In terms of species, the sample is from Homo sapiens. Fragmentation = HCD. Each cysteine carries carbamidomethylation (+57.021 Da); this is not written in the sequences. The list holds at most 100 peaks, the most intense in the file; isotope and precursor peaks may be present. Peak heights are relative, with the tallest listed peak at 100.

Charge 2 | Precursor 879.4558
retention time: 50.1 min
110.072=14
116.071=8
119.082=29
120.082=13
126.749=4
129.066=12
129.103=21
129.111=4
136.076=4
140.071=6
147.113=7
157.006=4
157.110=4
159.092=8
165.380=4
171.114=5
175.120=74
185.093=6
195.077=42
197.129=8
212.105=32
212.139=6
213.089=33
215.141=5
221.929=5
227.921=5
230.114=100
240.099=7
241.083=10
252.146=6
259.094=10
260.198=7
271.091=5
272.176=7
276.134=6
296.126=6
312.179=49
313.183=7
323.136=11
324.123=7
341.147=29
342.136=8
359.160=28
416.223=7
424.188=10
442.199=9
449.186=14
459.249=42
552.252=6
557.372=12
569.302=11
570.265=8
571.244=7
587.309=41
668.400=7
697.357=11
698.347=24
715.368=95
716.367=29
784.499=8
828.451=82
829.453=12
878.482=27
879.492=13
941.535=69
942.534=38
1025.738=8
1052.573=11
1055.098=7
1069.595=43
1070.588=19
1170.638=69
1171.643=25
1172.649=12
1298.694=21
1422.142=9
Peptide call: TQETQTQLLQQFHR [firm]
Mods: none
Monoisotopic mass: 1756.8856 Da
Share of listed intensity explained: 67%
Backbone bonds with an ion: 12 of 13
Protein match: Matrix metalloproteinase-26 (MMP26, Q9NRE1)
Location: 50-63
Annotation:
b2 230.114
y5 715.368
y6 828.451
y1 175.120
y9 1170.638
y7 941.535
y2 312.179
y8 1069.595
y3 459.249
y4 587.309
y7+i 942.534
b2-NH3 213.089
b2-H2O 212.105
b3-H2O 341.147
y5+i 716.367
b3 359.160
y9+i 1171.643
y10 1298.694
imm. H 110.072
imm. F 120.082
y6+i 829.453
y9+2i 1172.649
y8-NH3 1052.573
b4-H2O 442.199
y2+i 313.183
b5-NH3 571.244
QF internal 276.134
y1-H2O 157.110